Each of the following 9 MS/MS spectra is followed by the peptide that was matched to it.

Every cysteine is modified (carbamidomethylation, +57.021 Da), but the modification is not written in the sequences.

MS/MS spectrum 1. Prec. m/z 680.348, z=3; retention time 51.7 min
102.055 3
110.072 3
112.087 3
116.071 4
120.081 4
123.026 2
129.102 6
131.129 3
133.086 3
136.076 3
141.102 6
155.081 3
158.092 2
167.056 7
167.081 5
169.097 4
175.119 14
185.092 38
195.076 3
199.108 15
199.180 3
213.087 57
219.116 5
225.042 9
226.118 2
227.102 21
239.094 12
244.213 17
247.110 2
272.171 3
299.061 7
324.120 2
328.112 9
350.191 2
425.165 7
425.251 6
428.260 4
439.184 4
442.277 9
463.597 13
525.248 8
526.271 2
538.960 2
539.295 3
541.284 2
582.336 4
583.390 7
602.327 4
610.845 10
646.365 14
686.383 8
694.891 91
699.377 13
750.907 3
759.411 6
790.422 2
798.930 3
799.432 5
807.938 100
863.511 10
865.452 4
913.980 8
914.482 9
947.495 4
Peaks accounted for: 102.055 -> imm(E), 112.087 -> imm(R-NH3), 141.102 -> internal PA-CO, 155.081 -> internal PG, 158.092 -> y1-NH3, 169.097 -> internal PA, 175.119 -> y1, 185.092 -> a2, 195.076 -> b2-H2O, 199.108 -> internal PE-CO, 213.087 -> b2, 226.118 -> internal PAG, 227.102 -> internal PE, 328.112 -> internal DPD, 425.165 -> b4, 425.251 -> y4-NH3, 439.184 -> internal PDPE, 442.277 -> y4, 526.271 -> internal PAGGSR, 582.336 -> y12++, 602.327 -> y13-NH3++, 610.845 -> y13++, 646.365 -> y14++, 686.383 -> y15-NH3++, 694.891 -> y15++, 759.411 -> y16++, 798.930 -> y17-H2O++, 799.432 -> y17-NH3++, 807.938 -> y17++, 863.511 -> y9, 865.452 -> y18++, 913.980 -> y19++, 914.482 -> y19++ 13C
Interpretation: PDPDPEPAGGSRPGPAVPGLR (99%)

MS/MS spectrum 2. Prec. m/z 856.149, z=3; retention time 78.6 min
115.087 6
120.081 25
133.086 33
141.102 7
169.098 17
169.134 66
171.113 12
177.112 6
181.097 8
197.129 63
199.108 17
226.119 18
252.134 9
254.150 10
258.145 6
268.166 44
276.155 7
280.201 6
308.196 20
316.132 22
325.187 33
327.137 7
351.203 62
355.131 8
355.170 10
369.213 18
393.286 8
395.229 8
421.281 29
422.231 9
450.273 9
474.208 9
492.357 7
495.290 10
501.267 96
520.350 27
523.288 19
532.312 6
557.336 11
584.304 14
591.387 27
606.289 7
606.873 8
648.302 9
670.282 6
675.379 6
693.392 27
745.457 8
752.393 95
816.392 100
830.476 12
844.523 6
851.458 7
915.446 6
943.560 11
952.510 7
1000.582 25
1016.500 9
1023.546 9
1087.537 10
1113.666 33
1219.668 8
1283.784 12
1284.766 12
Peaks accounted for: 171.113 -> b2, 258.145 -> y2-H2O, 268.166 -> b3, 276.155 -> y2, 308.196 -> internal PPI, 316.132 -> internal PAM(+15.99), 325.187 -> internal PVQ, 351.203 -> b4-H2O, 369.213 -> b4, 395.229 -> internal PTPV, 421.281 -> internal PPII, 501.267 -> y4, 520.350 -> internal PPIIV, 523.288 -> internal PTPVQ, 584.304 -> y5-CH4SO, 591.387 -> internal PPIIVA, 648.302 -> y5, 670.282 -> internal PAM(+15.99)PQE, 675.379 -> b7-H2O, 693.392 -> b7, 752.393 -> y7-CH4SO, 816.392 -> y7, 851.458 -> y8-CH4SO, 952.510 -> y9-CH4SO, 1000.582 -> b10, 1016.500 -> y9, 1023.546 -> y10-CH4SO, 1087.537 -> y10, 1113.666 -> b11, 1219.668 -> y12-CH4SO
Interpretation: VAPTPVQPPIIVAPVATVPAM(+15.99)PQEK (99%)

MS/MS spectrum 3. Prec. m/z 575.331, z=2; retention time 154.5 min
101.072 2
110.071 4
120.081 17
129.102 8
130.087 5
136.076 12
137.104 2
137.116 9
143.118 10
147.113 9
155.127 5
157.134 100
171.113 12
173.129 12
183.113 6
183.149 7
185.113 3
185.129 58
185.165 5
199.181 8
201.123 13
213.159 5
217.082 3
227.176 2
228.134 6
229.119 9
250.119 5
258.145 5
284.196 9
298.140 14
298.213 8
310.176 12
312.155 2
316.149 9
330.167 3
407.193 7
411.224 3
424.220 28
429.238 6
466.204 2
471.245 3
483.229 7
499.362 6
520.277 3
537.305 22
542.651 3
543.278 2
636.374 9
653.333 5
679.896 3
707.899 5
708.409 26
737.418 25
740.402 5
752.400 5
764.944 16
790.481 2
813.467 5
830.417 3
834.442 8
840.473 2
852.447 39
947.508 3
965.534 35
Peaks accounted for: 129.102 -> y1-H2O, 130.087 -> y1-NH3, 136.076 -> imm(Y), 147.113 -> y1, 157.134 -> a2, 173.129 -> internal TV-CO, 183.113 -> internal TV-H2O, 185.129 -> b2, 185.165 -> internal VI-CO, 199.181 -> internal II-CO, 201.123 -> internal TV, 213.159 -> internal VI, 217.082 -> internal DT, 227.176 -> internal II, 228.134 -> internal IN, 229.119 -> internal ID, 298.140 -> internal DTV-H2O, 298.213 -> b3, 310.176 -> y2, 312.155 -> internal IDT-H2O, 316.149 -> internal DTV, 330.167 -> internal IDT, 407.193 -> y3-NH3, 424.220 -> y3, 429.238 -> internal IDTV, 520.277 -> y4-NH3, 537.305 -> y4, 636.374 -> y5, 737.418 -> y6, 834.442 -> y7-H2O, 852.447 -> y7, 965.534 -> y8
Interpretation: AIIDTVINYK (99%)

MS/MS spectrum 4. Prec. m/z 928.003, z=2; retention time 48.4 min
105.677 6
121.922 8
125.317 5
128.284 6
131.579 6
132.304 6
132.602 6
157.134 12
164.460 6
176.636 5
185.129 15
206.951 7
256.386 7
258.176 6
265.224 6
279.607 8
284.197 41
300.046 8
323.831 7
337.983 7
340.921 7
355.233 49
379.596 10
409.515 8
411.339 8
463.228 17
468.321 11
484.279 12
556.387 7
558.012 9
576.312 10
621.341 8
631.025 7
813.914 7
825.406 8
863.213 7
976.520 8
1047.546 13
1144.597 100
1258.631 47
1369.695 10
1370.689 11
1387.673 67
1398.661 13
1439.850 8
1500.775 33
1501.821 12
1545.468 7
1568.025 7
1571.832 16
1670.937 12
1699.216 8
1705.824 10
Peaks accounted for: 157.134 -> a2, 185.129 -> b2, 284.197 -> b3, 355.233 -> b4, 463.228 -> y4, 468.321 -> b5, 576.312 -> y5, 976.520 -> y9, 1047.546 -> y10, 1144.597 -> y11, 1258.631 -> y12, 1369.695 -> y13-H2O, 1370.689 -> y13-H2O 13C, 1387.673 -> y13, 1500.775 -> y14, 1571.832 -> y15
Interpretation: AIVAIENPADVSVISSRN (99%)

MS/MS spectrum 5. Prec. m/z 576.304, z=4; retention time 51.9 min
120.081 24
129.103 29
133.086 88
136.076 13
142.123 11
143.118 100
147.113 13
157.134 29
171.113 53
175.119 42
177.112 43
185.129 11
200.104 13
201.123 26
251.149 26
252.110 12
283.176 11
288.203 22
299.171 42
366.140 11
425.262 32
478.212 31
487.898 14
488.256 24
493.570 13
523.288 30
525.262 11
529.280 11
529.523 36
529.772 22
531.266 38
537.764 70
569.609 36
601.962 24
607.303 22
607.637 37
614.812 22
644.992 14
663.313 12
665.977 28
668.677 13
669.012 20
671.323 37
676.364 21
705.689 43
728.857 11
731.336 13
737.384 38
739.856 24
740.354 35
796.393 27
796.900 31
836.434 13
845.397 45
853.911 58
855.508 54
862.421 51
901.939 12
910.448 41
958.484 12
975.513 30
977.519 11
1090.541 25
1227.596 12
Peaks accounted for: 143.118 -> a2, 157.134 -> internal AL-CO, 171.113 -> b2, 175.119 -> y1, 185.129 -> internal AL, 200.104 -> internal QA, 251.149 -> internal LH, 252.110 -> internal HN, 288.203 -> y2, 299.171 -> b3, 425.262 -> y3, 488.256 -> y8++, 493.570 -> y12+++, 531.266 -> y13+++, 569.609 -> y14+++, 607.303 -> y15+++, 607.637 -> y15+++ 13C, 644.992 -> y16+++, 668.677 -> y17+++, 669.012 -> y17+++ 13C, 671.323 -> y11++, 676.364 -> y5, 731.336 -> y12-NH3++, 739.856 -> y12++, 740.354 -> y12++ 13C, 796.393 -> y13++, 796.900 -> y13++ 13C, 845.397 -> y7-NH3, 853.911 -> y14++, 862.421 -> y7, 901.939 -> y15-NH3++, 910.448 -> y15++, 958.484 -> y8-NH3, 975.513 -> y8, 1090.541 -> y9, 1227.596 -> y10
Interpretation: AVQALIDLHNHDLGENHHLR (99%)

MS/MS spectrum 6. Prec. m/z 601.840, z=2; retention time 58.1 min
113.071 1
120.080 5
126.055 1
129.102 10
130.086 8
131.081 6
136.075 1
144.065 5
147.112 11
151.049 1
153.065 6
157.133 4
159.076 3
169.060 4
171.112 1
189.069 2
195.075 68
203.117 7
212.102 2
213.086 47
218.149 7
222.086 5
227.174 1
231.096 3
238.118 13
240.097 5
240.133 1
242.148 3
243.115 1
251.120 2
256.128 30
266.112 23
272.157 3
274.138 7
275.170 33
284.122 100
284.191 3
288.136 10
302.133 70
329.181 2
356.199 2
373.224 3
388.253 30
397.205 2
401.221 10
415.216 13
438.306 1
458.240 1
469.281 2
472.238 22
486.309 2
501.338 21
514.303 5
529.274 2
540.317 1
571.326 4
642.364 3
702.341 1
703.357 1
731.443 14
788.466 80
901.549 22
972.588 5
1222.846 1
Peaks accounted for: 129.102 -> y1-H2O, 130.086 -> y1-NH3, 131.081 -> internal SA-CO, 144.065 -> b1, 147.112 -> y1, 159.076 -> internal SA, 171.112 -> internal LG, 189.069 -> internal GM, 213.086 -> b2-H2O, 218.149 -> y2, 227.174 -> internal LL, 231.096 -> b2, 242.148 -> internal ALG, 272.157 -> internal SAL, 274.138 -> a3, 275.170 -> y3, 284.122 -> b3-H2O, 288.136 -> internal GMV, 302.133 -> b3, 329.181 -> internal SALG, 388.253 -> y4, 397.205 -> b4-H2O, 401.221 -> internal LGMV, 415.216 -> b4, 472.238 -> b5, 501.338 -> y5, 702.341 -> b7, 731.443 -> y7, 788.466 -> y8, 901.549 -> y9, 972.588 -> y10
Interpretation: (+42.01)-TSALGMVLLGAK (99%)

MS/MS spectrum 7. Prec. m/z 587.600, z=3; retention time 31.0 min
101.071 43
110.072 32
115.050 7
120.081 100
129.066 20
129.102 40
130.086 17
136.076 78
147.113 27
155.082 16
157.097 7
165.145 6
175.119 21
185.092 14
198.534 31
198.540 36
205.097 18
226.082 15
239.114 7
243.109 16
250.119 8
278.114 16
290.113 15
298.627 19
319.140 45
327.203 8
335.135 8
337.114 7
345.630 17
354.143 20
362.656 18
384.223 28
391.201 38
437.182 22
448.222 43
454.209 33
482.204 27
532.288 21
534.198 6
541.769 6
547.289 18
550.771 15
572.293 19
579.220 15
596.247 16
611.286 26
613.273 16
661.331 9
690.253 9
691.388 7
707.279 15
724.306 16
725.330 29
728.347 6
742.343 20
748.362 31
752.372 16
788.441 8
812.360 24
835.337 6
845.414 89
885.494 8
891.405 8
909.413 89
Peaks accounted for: 101.071 -> imm(Q), 120.081 -> imm(F), 129.102 -> y1-H2O, 130.086 -> y1-NH3, 136.076 -> imm(Y), 147.113 -> y1, 155.082 -> internal GP, 157.097 -> internal PS-CO, 185.092 -> internal PS, 205.097 -> b2, 243.109 -> internal NQ, 250.119 -> internal NY-CO, 278.114 -> internal NY, 319.140 -> b3, 327.203 -> y3-CH4SO, 335.135 -> internal GNY, 384.223 -> y4-CH4SO, 391.201 -> y3, 448.222 -> y4, 454.209 -> a4, 482.204 -> b4, 547.289 -> y5-CH4SO, 579.220 -> b5-NH3, 596.247 -> b5, 611.286 -> y5, 661.331 -> y6-CH4SO, 707.279 -> b6-NH3, 724.306 -> b6, 725.330 -> y6, 748.362 -> y7-CH4SO, 812.360 -> y7, 835.337 -> b7-NH3, 845.414 -> y8-CH4SO, 891.405 -> y8-H2O, 909.413 -> y8
Interpretation: FGNYNQQPSNYGPM(+15.99)K (99%)

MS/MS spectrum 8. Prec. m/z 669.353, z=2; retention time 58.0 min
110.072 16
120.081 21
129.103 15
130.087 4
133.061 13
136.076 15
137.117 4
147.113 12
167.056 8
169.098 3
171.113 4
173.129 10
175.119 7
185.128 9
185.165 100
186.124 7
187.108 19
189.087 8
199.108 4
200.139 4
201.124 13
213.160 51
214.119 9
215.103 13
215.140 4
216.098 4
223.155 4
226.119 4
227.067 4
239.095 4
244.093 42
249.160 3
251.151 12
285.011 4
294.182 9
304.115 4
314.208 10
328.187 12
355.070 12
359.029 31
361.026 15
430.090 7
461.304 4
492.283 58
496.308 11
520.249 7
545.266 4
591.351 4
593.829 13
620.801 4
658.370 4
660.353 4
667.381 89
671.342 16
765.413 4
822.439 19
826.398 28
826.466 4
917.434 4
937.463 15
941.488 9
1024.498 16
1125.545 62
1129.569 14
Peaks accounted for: 120.081 -> imm(F), 129.103 -> y1-H2O, 130.087 -> y1-NH3, 147.113 -> y1, 169.098 -> internal SV-H2O, 171.113 -> internal PT-CO, 173.129 -> internal VT-CO, 185.165 -> a2, 187.108 -> internal SV, 189.087 -> internal TS, 199.108 -> internal PT, 201.124 -> internal VT, 213.160 -> b2, 294.182 -> y2, 304.115 -> internal TSD, 314.208 -> b3, 492.283 -> y4, 591.351 -> y5, 660.353 -> precursor-H2O++, 765.413 -> y7, 822.439 -> y8, 937.463 -> y9, 1024.498 -> y10, 1125.545 -> y11
Interpretation: IVTSDGSSVPTFK (99%)

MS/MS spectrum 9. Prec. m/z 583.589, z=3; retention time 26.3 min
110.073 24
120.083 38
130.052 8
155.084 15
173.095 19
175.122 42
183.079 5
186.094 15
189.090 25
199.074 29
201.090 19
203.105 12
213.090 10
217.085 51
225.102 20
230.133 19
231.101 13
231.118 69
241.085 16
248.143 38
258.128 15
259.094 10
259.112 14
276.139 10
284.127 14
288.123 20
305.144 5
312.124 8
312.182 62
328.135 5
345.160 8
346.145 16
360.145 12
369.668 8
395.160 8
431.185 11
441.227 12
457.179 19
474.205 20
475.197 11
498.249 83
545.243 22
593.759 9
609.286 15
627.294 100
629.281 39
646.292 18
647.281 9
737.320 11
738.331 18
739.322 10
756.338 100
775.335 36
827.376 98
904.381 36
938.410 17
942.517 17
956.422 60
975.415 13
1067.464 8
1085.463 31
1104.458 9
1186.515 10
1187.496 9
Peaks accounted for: 110.073 -> imm(H), 120.083 -> imm(F), 155.084 -> internal AT-H2O, 173.095 -> internal AT, 175.122 -> y1, 183.079 -> internal EA-H2O, 189.090 -> internal SE-CO, 199.074 -> internal SE-H2O, 201.090 -> internal EA, 203.105 -> internal TE-CO, 213.090 -> internal TE-H2O, 217.085 -> internal SE, 231.101 -> internal TE, 248.143 -> a2, 258.128 -> b2-H2O, 259.112 -> b2-NH3, 276.139 -> b2, 288.123 -> internal SEA, 305.144 -> y5-H2O++, 312.182 -> y2, 345.160 -> b3-H2O, 346.145 -> b3-NH3, 360.145 -> internal TEE, 369.668 -> y6-H2O++, 431.185 -> internal EATE, 441.227 -> y3, 474.205 -> b4-H2O, 498.249 -> y4, 545.243 -> b5-H2O, 593.759 -> y10++, 609.286 -> y5-H2O, 627.294 -> y5, 629.281 -> y11++, 646.292 -> b6-H2O, 647.281 -> b6-NH3, 737.320 -> y13++, 738.331 -> y6-H2O, 756.338 -> y6, 775.335 -> b7-H2O, 827.376 -> y7, 904.381 -> b8-H2O, 938.410 -> y8-H2O, 956.422 -> y8, 975.415 -> b9-H2O, 1067.464 -> y9-H2O, 1085.463 -> y9, 1104.458 -> b10-H2O, 1186.515 -> y10
Interpretation: QFSEATEEAEEGEHR (99%)

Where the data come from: The sample comes from Homo sapiens. Dissociation method: HCD.